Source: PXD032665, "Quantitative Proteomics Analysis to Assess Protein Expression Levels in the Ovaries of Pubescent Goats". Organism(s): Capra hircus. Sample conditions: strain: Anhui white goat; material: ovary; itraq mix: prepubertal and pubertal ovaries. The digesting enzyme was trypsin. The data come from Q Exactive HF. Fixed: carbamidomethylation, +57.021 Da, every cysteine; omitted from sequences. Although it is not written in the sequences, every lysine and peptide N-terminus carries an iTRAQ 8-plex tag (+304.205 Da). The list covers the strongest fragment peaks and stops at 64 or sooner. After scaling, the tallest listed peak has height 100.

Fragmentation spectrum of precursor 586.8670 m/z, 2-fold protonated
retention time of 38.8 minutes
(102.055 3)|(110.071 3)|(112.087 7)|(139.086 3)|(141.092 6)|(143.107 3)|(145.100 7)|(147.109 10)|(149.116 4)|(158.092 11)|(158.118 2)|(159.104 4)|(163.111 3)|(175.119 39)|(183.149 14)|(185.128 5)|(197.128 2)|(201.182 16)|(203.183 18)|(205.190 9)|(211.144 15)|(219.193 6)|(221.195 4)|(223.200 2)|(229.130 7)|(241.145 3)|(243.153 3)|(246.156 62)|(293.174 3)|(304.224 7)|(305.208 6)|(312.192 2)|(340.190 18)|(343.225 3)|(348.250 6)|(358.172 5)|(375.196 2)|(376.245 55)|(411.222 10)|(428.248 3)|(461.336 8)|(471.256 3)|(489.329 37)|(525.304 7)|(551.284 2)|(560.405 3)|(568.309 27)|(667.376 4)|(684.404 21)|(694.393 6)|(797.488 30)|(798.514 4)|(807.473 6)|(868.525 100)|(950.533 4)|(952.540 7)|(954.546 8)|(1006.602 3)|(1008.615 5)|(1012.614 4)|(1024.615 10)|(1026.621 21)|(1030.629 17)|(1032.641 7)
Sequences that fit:
* AIVPLEAR (confidence 98%)
Molecular formula: C46[13C]7H93N14[15N]O14
Theoretical neutral mass: 1171.7232 Da
Error: -3.2 ppm
Backbone bonds with an ion: 6 of 7
Residues whose order the peaks leave open: P4-L5
Interpreted peaks: y2 246.16, b1 376.25, y1 175.12, b2 489.33, y7 797.49, y5-NH3 568.31, y6 684.40, int(PL) 211.14, int(PL-CO) 183.15, y1-NH3 158.09, int(PLEA) 411.22, a2 461.34, y2-NH3 229.13, imm R-NH3 112.09, a1 348.25, y3-NH3 358.17, y6-NH3 667.38, a3 560.41, y4-NH3 471.26, y5^2 293.17, imm E 102.06, y3 375.20, int(VP) 197.13